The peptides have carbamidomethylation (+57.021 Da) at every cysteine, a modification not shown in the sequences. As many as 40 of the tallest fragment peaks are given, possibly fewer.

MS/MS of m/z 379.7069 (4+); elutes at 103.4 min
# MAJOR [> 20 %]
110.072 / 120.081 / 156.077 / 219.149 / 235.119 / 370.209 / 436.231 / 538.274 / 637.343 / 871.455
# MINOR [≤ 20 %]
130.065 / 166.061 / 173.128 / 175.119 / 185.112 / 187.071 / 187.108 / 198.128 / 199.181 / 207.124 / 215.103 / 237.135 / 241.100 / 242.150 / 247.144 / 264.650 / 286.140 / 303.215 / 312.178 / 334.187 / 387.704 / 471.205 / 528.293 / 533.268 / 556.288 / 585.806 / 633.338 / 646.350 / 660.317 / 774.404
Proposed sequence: VFVDALPHVPEHR
Confidence in the match: confident
Alternative assignments: none
Formula: C70H106N20O18; Calculated mass: 1514.7994 Da; Explained intensity: 73%; Bonds covered: 9 of 12; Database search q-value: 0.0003; Measured neutral mass: 1514.798 Da
Matched peaks:
* 175.12 = y1 +R
* 312.18 = y2 +H
* 538.27 = y4 +PE
* 637.34 = y5 +V
* 774.40 = y6 +H
* 387.70 = y6(2+)
* 871.46 = y7 +P
* 436.23 = y7(2+)
* 528.29 = y9(2+) +AL
* 585.81 = y10(2+) +D
* 247.14 = b2 +VF
* 219.15 = a2
* 187.07 = int. DA
* 187.11 = int. VD-CO
* 207.12 = int. PH-CO
* 215.10 = int. VD
* 235.12 = int. PH
* 237.14 = int. HV
* 286.14 = int. VDA
* 334.19 = int. PHV
* 110.07 = imm. H
* 120.08 = imm. F

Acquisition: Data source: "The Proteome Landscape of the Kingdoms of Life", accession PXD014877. Experimental condition: organism: Gallus gallus; fraction: high-pH fraction 7. The proteins underwent trypsin digestion. The measurements used Q Exactive as the mass spectrometer and HCD for fragmentation.